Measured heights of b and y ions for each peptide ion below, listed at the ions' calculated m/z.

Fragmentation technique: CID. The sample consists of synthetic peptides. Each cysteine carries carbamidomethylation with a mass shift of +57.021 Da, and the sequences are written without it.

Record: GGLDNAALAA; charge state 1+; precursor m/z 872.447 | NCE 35
343.161 1 b4
457.204 1 b5
528.241 5 b6
530.293 1 y6
599.278 7 b7
712.362 56 b8
783.400 100 b9

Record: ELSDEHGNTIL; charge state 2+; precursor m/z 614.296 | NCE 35
243.134 2 b2
245.186 3 y2
356.151 1 b6++
384.662 3 b7++
441.683 2 b8++
445.193 4 b4
460.277 4 y4
492.207 12 b9++
493.233 28 y9++
517.298 7 y5
548.749 100 b10++
549.775 24 y10++
574.235 6 b5
654.357 9 y6
768.316 1 b7
783.400 7 y7
882.359 5 b8
983.406 5 b9
985.458 6 y9
1096.491 2 b10

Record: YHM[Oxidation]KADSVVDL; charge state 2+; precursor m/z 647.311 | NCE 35
247.129 6 y2
301.130 16 b2
346.197 5 y3
425.182 3 b7++
445.266 3 y4
448.165 5 b3
474.716 24 b8++
497.250 2 y9++
524.250 51 b9++
532.298 12 y5
565.779 17 y10++
576.260 9 b4
581.763 100 b10++
718.362 3 y7
762.324 14 b6
846.457 8 y8
849.356 7 b7
948.424 23 b8
993.492 19 y9
1047.493 13 b9

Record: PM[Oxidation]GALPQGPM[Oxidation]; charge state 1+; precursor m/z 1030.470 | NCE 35
320.127 6 y3
373.154 1 b4
486.238 5 b5
545.239 100 y5
583.291 1 b6
658.323 10 y6
711.349 16 b7
768.371 12 b8
786.381 5 y8
865.424 3 b9

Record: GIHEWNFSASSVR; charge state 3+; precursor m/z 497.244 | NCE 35
175.119 2 y1
260.148 6 y5++
274.187 4 y2
303.664 12 y6++
308.172 2 b3
361.219 35 y3
369.172 4 b6++
377.198 15 y7++
434.220 64 y8++
437.214 2 b4
442.706 100 b7++
448.251 87 y4
486.222 87 b8++
519.289 93 y5
521.741 31 b9++
527.259 1 y9++
565.257 14 b10++
591.781 2 y10++
606.321 94 y6
608.773 4 b11++
623.294 4 b5
660.310 2 y11++
737.337 11 b6
753.389 6 y7
867.432 2 y8
884.405 15 b7
971.437 4 b8

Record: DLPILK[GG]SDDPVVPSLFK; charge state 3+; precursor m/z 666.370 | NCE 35
229.118 7 b2
439.255 5 b4
443.773 27 y8++
501.287 7 y9++
552.339 9 b5
556.285 5 b9++
558.800 2 y10++
602.316 20 y11++
604.812 5 b10++
654.346 16 b11++
690.419 14 y6
703.880 5 b12++
723.385 14 y12++
779.927 7 y13++
789.487 5 y7
794.477 5 b6
795.922 2 b14++
836.469 5 y14++
884.996 100 y15++
886.540 39 y8
925.999 2 b16++
941.538 2 y16++
1111.563 5 b9

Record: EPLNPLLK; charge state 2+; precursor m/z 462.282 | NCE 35
147.113 11 y1
260.197 20 y2
349.234 10 y6++
470.334 100 y4
584.377 43 y5
697.461 6 y6

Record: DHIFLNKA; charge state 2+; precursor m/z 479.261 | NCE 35
218.150 8 y2
223.142 2 y4++
253.093 75 b2
296.676 2 y5++
313.668 1 b5++
332.193 11 y3
353.218 2 y6++
366.177 78 b3
370.690 4 b6++
421.748 48 y7++
434.737 100 b7++
445.277 13 y4
513.246 22 b4
592.345 62 y5
626.330 27 b5
705.429 72 y6
740.373 33 b6
868.468 4 b7

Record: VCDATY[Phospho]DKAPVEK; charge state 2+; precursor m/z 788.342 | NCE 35
260.106 10 b2
276.155 30 y2
375.133 28 b3
446.170 12 b4
472.277 100 y4
515.236 5 y8++
543.314 46 y5
547.218 8 b5
552.707 2 b9++
601.279 53 y10++
650.768 9 b11++
658.792 41 y11++
671.409 42 y6
715.289 16 b12++
738.807 89 y12++
905.275 30 b7
1029.465 49 y8
1033.370 26 b8
1104.407 66 b9
1130.513 64 y9
1201.459 44 b10
1300.528 30 b11
1316.577 55 y11
1429.571 21 b12

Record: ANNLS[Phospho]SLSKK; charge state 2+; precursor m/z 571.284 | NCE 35
186.087 9 b2
275.208 3 y2
281.682 2 y5++
300.130 13 b3
362.240 6 y3
413.214 22 b4
421.723 5 y7++
475.324 10 y4
478.744 22 y8++
498.232 3 b9++
535.766 11 y9++
562.356 100 y5
667.245 1 b6
729.354 21 y6
780.329 21 b7
842.438 9 y7
867.361 2 b8
956.481 7 y8
995.456 6 b9

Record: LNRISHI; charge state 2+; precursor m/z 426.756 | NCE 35
132.102 2 y1
228.134 1 b2
269.161 9 y2
313.193 6 y5++
356.193 7 y3
361.209 100 b6++
370.214 85 y6++
384.235 8 b3
469.277 4 y4
497.319 8 b4
584.352 14 b5
625.378 2 y5
721.410 18 b6
739.421 7 y6

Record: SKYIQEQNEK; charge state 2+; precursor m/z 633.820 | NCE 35
216.134 13 b2
276.155 4 y2
379.198 19 b3
390.198 9 y3
492.282 22 b4
496.246 4 b8++
518.257 15 y4
526.256 2 y8++
560.767 17 b9++
590.304 28 y9++
620.340 20 b5
647.299 21 y5
749.383 8 b6
775.358 50 y6
877.441 18 b7
888.442 69 y7
991.484 9 b8
1051.505 100 y8
1120.527 13 b9